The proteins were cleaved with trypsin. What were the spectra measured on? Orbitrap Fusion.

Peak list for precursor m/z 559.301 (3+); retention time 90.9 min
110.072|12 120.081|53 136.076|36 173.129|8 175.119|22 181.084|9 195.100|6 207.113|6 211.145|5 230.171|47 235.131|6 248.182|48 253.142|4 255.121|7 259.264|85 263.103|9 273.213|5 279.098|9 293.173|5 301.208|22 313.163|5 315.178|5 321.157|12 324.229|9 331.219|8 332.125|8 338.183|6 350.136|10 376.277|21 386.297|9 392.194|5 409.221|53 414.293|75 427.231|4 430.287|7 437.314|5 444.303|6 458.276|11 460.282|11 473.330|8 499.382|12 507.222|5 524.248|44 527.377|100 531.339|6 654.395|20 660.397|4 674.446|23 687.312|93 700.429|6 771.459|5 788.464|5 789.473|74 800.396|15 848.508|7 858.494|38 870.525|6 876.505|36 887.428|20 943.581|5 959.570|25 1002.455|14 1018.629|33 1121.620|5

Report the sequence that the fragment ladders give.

Neutral mass 1674.881 Da (precursor m/z 559.301, 3+).

Take water plus a proton (19.018) as the start and read the y series from the C-terminus:
y1 175.119: +156.101 = R
y2 338.183: +163.064 = Y
y3 409.221: +71.038 = A
y4 524.248: +115.027 = D
y5 687.312: +163.064 = Y
y6 800.396: +113.084 = L/I
y7 887.428: +87.032 = S
y8 1002.455: +115.027 = D
From the final y ion to the full peptide (MH+): 673.43 = a gap that fits K(+229.16) + S, after taking off the terminal +229.16 (order open)

b series | from N-terminus | start H+ (1.007):
b1 301.208: +300.201 = A with the terminal +229.16
b2 414.293: +113.085 = L/I
b3 527.377: +113.084 = L/I
b4 674.446: +147.069 = F
b5 789.473: +115.027 = D
b6 876.505: +87.032 = S

With a calculated mass of 1674.882 Da, [TMT6plex]-ALIFDSLYDAYR is the matched peptide. Caveat: nothing in these steps tells L from I.

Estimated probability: 99%
Peak annotations: 175.119 [y1]; 338.183 [y2]; 409.221 [y3]; 524.248 [y4]; 687.312 [y5]; 800.396 [y6]; 887.428 [y7]; 1002.455 [y8]; 301.208 [b1]; 414.293 [b2]; 527.377 [b3]; 674.446 [b4]; 789.473 [b5]; 876.505 [b6]; 321.157 [y2-NH3]; 392.194 [y3-NH3]; 507.222 [y4-NH3]; 771.459 [b5-H2O]; 858.494 [b6-H2O]; 273.213 [a1]; 386.297 [a2]; 499.382 [a3]; 848.508 [a6]; 263.103 [internal FD]; 279.098 [internal YD]; 332.125 [internal FDS-H2O]; 350.136 [internal FDS]; 120.081 [immonium F]; 136.076 [immonium Y]; 230.171 [tag ion]